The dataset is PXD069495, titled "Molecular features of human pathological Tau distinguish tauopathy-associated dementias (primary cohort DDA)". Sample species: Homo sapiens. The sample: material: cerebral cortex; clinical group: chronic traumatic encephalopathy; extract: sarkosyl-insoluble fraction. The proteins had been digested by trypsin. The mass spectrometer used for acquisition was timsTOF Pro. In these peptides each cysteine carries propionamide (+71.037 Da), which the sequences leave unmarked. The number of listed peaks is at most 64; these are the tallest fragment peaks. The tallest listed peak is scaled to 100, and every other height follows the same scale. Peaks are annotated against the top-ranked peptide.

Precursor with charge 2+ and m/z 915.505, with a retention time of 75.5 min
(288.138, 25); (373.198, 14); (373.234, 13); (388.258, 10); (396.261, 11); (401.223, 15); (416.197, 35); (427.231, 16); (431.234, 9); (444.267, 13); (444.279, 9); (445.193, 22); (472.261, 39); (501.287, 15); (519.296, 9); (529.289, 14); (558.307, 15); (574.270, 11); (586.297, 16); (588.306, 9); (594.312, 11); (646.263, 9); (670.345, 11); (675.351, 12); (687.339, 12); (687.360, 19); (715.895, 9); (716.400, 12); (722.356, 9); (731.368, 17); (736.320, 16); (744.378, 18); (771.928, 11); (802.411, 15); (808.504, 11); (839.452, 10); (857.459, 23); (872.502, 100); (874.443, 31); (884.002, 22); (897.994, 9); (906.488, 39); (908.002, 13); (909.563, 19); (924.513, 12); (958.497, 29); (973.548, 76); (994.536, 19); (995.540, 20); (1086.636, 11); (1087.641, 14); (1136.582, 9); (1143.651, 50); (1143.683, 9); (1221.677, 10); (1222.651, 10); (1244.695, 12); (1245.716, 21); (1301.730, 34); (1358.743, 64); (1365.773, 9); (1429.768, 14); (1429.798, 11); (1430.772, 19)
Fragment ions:
mz,ion
872.50,y7
973.55,y8 +T
1086.64,y9 +I
1143.65,y10 +G
1244.70,y11 +T
1301.73,y12 +G
1358.74,y13 +G
1429.80,y14 +A
771.93,y15^2+ +I
288.14,b3 +VGM
401.22,b4 +I
472.26,b5 +A
529.29,b6 +G
586.30,b7 +G
687.34,b8 +T
744.38,b9 +G
857.46,b10 +I
958.50,b11 +T
808.50,y7-CH4SO
839.45,b10-H2O
444.27,a5
501.29,a6
558.31,a7
906.49,precursor-H2O^2+
1087.64,y9 M+1
Ranked matches: {"VGMIAGGTGITPM[Oxidation]LQVIR": "90%", "VGMIAGGTGITP[Oxidation]MLQVIR": "5%"}
Mods: oxidation on M13 | Molecular formula: C79H140N22O23S2 | Calculated mass: 1828.9903 Da | Bond coverage: 9 of 17 | Precursor neutral mass: 1828.995 Da | Stretches of unproven order: V1-M3, P12-R18